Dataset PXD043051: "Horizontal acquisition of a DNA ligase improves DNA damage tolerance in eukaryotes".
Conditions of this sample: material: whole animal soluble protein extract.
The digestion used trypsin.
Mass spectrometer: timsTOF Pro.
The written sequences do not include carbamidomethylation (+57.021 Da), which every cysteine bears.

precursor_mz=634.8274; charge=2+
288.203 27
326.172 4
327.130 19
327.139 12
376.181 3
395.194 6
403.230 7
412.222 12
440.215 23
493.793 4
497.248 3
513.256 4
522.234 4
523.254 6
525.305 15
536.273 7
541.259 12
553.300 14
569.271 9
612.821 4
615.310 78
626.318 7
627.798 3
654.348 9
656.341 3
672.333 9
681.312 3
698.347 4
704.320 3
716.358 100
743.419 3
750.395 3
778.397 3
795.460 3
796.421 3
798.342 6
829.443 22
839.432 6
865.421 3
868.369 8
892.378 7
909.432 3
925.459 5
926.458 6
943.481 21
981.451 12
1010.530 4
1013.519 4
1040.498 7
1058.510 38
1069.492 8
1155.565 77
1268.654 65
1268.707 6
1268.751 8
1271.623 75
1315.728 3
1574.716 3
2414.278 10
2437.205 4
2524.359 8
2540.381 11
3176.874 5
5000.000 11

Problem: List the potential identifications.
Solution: LPDNITPDDLR (prob. 99%)

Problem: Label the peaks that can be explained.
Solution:
y2: 288.203
b3: 326.172
PDN internal: 327.130
y3: 403.230
a4: 412.222
b4: 440.215
a5: 525.305
b5-NH3: 536.273
PDNIT internal: 541.259
b5: 553.300
y5: 615.310
parent-NH3²⁺: 626.318
b6: 654.348
y6-H2O: 698.347
y6: 716.358
y7: 829.443
y8-NH3: 926.458
y8: 943.481
b9: 981.451
y9-H2O: 1040.498
y9: 1058.510
y10: 1155.565
parent: 1268.654

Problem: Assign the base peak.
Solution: m/z 716.358 is assigned as y6, that is, the last 6 residues (TPDDLR), charge 1+.

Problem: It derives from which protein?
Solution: RRM domain-containing protein (EDS130_LOCUS21970, A0A814S0F6, Adineta ricciae), residues 225 to 235; number of other genes with the same peptide: 2.

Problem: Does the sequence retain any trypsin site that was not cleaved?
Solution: None were missed.

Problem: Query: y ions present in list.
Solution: y2, y3, y5, y6, y7, y8, y9 and y10.